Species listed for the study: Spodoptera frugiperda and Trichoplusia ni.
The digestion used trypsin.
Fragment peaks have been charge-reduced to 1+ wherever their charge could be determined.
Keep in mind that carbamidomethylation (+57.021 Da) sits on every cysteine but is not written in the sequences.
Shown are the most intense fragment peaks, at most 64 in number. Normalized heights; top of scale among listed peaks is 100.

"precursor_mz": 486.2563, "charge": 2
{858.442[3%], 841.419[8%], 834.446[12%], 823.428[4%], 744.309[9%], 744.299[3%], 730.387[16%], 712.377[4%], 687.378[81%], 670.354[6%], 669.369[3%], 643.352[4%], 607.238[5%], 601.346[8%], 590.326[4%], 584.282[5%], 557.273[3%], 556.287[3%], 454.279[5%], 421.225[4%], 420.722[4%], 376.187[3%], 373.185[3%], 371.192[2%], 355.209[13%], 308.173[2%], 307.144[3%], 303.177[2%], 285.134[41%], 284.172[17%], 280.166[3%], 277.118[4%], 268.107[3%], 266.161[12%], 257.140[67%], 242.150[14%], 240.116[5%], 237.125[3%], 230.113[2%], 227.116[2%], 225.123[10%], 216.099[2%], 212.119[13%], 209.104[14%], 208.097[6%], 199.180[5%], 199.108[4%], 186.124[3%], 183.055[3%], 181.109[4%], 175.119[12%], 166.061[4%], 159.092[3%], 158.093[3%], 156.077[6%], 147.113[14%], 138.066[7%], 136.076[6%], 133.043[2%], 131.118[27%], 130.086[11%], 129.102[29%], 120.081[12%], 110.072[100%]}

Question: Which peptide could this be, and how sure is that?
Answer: HFPTVNTR 0.98

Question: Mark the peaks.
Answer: H immonium = 110.07, y6 = 687.38, a2 = 257.14, b2 = 285.13, y7 = 834.45, y1 = 175.12, F immonium = 120.08, y6-NH3 = 670.35, y5 = 590.33, internal PT = 199.11, y6-H2O = 669.37, y1-NH3 = 158.09, y3-NH3 = 373.19, internal NT = 216.10

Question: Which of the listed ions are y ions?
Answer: y1, y5, y6 and y7.

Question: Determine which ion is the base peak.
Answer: m/z 110.072 is assigned as H immonium, that is, the immonium ion of histidine.